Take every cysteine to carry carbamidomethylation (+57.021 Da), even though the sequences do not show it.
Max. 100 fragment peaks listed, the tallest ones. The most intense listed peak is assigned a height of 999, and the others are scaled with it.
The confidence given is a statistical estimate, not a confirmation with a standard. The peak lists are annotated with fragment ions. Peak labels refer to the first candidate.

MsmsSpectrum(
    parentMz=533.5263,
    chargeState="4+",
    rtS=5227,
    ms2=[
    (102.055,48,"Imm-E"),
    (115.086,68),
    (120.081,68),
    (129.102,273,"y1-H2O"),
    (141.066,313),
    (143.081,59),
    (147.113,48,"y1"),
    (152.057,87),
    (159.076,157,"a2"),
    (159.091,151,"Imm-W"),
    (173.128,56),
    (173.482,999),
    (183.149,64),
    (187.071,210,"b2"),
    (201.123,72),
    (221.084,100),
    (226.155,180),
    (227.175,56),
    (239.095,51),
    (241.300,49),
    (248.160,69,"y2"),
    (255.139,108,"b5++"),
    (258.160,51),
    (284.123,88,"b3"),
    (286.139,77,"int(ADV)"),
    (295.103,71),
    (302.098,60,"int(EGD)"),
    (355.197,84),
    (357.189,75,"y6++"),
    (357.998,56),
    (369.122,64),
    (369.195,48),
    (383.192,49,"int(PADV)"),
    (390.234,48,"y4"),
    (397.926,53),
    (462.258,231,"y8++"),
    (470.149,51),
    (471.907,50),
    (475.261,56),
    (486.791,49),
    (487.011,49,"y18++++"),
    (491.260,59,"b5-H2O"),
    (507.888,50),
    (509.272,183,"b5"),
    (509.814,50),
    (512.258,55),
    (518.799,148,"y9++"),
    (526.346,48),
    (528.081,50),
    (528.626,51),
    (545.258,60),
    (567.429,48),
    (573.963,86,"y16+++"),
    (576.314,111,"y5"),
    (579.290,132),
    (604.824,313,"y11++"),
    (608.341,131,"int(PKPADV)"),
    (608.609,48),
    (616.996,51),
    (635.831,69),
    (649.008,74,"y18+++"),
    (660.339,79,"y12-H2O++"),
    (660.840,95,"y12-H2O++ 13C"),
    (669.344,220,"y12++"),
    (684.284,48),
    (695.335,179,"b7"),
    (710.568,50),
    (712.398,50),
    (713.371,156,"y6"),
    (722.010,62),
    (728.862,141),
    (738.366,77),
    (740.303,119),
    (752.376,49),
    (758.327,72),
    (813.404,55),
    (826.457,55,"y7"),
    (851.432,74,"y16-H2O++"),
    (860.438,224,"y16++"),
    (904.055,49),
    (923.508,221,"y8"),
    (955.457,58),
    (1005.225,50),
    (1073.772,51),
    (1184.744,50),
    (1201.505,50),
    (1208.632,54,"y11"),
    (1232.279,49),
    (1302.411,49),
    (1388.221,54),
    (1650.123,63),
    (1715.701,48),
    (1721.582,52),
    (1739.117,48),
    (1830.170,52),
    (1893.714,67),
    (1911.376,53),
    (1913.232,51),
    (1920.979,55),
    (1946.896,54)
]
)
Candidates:
* ADPKPADVEGDLPIHWAATK, probability 0.99
Mods: none | Formula: C96H147N25O30 | Precursor mass error: +0.7 ppm | Backbone bonds with an ion: 15 of 19 | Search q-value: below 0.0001 | Precursor neutral mass: 2130.076 Da

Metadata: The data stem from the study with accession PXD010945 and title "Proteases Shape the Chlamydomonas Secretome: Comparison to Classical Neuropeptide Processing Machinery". Species of origin: Chlamydomonas reinhardtii. The sample: material: soluble secretome of mating gametes; extract: SDS-PAGE gel slice, tryptic digest. Proteins were proteolysed with trypsin. Spectra were acquired by HCD fragmentation; the instrument was Orbitrap Fusion.